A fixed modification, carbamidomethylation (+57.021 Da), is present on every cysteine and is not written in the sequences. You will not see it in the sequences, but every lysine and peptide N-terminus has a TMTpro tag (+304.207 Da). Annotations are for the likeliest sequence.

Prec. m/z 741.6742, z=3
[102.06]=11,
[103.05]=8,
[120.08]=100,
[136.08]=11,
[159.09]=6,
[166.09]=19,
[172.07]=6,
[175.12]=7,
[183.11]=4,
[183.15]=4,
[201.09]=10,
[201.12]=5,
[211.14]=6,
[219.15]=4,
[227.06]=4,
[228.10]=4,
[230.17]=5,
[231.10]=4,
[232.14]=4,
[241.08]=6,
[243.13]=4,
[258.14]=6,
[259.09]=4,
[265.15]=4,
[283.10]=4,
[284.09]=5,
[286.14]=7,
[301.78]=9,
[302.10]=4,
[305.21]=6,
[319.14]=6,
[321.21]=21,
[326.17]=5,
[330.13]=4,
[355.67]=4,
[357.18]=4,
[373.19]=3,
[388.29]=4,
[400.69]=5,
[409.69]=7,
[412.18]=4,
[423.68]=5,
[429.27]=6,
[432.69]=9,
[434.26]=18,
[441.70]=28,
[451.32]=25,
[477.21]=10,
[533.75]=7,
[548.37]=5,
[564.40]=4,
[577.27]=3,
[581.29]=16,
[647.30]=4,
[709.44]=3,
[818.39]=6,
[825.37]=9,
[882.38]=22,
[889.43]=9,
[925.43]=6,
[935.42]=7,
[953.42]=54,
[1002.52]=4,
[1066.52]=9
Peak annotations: [(166.09, "y1"), (265.15, "y2"), (434.26, "b1"), (581.29, "b2"), (825.37, "b4"), (882.38, "b5"), (953.42, "b6"), (818.39, "b5-64"), (935.42, "b6-18"), (172.07, "GN internal"), (183.11, "LS-18 internal"), (201.09, "AE internal"), (201.12, "LS internal"), (231.10, "EE-28 internal"), (241.08, "EE-18 internal"), (259.09, "EE internal"), (284.09, "EDG-18 internal"), (302.10, "EDG internal"), (319.14, "GNF internal"), (330.13, "AEE internal"), (357.18, "DGAL internal"), (102.06, "immonium E"), (120.08, "immonium F"), (305.21, "whole tag")]
Suggested sequence: EM[Oxidation]EDGALSSAAEEGNFVF (probable, 90%)
Chemical formula: C89[13C]7H144N20[15N]2O36S; Error: -0.1 ppm; Matched intensity: 54%

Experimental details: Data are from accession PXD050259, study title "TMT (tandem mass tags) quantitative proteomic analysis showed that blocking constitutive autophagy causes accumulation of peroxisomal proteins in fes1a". Sample source (organism): Arabidopsis thaliana. Sample conditions: material: seedlings; medium: MS solid medium. The protease used was trypsin. Acquired on Q Exactive HF with HCD.